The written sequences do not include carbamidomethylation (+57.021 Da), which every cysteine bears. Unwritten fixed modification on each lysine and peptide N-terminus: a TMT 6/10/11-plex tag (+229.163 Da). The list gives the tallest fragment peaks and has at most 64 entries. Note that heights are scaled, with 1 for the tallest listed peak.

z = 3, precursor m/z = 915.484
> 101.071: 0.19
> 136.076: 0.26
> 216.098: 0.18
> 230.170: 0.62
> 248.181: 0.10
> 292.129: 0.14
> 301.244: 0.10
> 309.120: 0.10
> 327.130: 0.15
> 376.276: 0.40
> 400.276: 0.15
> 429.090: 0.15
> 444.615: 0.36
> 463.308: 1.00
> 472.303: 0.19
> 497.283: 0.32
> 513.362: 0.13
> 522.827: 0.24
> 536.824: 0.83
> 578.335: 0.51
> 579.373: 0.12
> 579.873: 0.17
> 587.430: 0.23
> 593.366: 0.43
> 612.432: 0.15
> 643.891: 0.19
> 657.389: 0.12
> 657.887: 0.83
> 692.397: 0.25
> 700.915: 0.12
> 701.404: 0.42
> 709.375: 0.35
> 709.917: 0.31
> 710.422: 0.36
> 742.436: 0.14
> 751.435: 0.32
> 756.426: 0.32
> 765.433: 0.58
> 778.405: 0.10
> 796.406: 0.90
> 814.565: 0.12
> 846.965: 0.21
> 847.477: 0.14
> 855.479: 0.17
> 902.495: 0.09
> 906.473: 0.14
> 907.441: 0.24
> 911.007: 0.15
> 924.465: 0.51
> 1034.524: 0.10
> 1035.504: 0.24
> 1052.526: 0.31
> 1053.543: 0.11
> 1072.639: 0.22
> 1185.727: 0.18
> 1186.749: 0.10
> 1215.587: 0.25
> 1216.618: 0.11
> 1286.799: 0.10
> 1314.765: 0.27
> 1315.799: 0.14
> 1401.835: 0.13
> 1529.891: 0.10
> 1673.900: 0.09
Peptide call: KINEELESQYQQSMDSK
Estimated probability: 99%
Modifications: only the fixed ones | Molecular formula: C109[13C]12H197N26[15N]3O40S | Matched intensity: 67% | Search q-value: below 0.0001 | Order taken from the database: I2-E4
Ion assignments:
m/z 376.276: y1
m/z 463.308: y2
m/z 578.335: y3
m/z 709.375: y4
m/z 796.406: y5
m/z 924.465: y6
m/z 1052.526: y7
m/z 1215.587: y8
m/z 587.430: b1
m/z 472.303: b4 2+
m/z 1072.639: b5
m/z 536.824: b5 2+
m/z 1185.727: b6
m/z 593.366: b6 2+
m/z 1314.765: b7
m/z 657.887: b7 2+
m/z 701.404: b8 2+
m/z 765.433: b9 2+
m/z 846.965: b10 2+
m/z 907.441: y6-NH3
m/z 1034.524: y7-H2O
m/z 1035.504: y7-NH3
m/z 692.397: b8-H2O 2+
m/z 756.426: b9-H2O 2+
m/z 216.098: int(SQ)
m/z 292.129: int(QY)
m/z 101.071: imm Q
m/z 136.076: imm Y
m/z 230.170: intact tag

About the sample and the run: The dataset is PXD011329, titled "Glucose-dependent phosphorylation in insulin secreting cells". This sample is of Rattus norvegicus origin. Sample conditions: strain: INS-1E; material: cell lysate; medium: Krebs-Ringer bicarbonate HEPES buffer; multiplexed conditions: high glucose 16.7 mM and low glucose 2.5 mM at 5, 30 and 60 min. Cleaved with trypsin. What were the spectra measured on? LTQ Orbitrap Elite.